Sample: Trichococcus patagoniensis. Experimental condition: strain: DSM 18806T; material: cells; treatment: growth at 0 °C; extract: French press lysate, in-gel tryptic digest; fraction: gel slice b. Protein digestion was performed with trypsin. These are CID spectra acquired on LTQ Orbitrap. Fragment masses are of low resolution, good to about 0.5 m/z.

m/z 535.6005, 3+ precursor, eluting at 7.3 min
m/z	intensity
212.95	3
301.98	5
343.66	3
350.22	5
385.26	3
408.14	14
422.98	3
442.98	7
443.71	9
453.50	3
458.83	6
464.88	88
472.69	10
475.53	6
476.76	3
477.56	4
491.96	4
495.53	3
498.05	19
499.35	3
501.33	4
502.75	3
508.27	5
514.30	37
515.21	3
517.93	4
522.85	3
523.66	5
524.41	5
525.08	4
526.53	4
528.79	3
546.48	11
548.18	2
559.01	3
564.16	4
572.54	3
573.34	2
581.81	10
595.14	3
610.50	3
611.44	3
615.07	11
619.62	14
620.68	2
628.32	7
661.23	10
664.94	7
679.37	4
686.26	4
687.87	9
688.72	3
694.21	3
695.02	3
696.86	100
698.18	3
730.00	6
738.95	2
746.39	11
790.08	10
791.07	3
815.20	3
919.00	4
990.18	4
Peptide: IVHQHAEEM[Oxidation]APAGAK [0.99]
Formula: C68H109N21O22S
Bond coverage: 10 of 14
Protein match: Amidohydrolase (C8U37_10158, A0A2T5IQY2)
Location: 155-169
Stretches of unproven order: P11-K15
Annotated peaks: 212.95 -> b2, 350.22 -> b3, 408.14 -> b7++, 464.88 -> y13+++, 472.69 -> b8++, 498.05 -> y14+++, 514.30 -> y6, 515.21 -> y6 M+1, 546.48 -> b9++, 564.16 -> y11++, 581.81 -> b10++, 615.07 -> b5, 619.62 -> y12-H2O++ or y12-NH3++, 628.32 -> y12++, 661.23 -> y7, 686.26 -> b6, 687.87 -> y13-H2O++, 696.86 -> y13++, 746.39 -> y14++, 790.08 -> y8, 791.07 -> y8 M+1, 815.20 -> b7